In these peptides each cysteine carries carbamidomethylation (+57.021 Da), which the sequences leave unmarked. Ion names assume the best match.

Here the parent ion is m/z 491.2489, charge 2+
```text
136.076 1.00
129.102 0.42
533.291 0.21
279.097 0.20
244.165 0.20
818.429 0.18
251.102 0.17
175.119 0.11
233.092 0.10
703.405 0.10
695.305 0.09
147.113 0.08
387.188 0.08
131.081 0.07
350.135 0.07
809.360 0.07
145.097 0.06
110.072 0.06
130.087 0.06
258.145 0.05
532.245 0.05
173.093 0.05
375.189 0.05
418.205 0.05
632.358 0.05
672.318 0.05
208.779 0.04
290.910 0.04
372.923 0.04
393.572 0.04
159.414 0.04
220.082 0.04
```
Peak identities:
- 147.113: y1
- 533.291: y4
- 632.358: y5
- 703.405: y6
- 818.429: y7
- 279.097: b2
- 350.135: b3
- 129.102: y1-H2O
- 130.087: y1-NH3
- 258.145: y2-H2O
- 387.188: y3-H2O
- 251.102: a2
- 136.076: immonium Y
Putative IDs:
1. YDAVKEEK (prob. 99%)
Molecular formula: C43H68N10O16
Theoretical neutral mass: 980.4815 Da
Mass error: +1.8 ppm
Explained intensity: 68%
Order taken from the database: K5-E7

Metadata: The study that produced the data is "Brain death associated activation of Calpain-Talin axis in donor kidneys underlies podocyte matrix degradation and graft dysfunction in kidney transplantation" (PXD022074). The specimen is from Homo sapiens. Sample details: run type: fraction series; material: kidney cortex biopsy, pooled; fraction: gel slice 03. The protease here was trypsin. MS instrument: Q Exactive HF.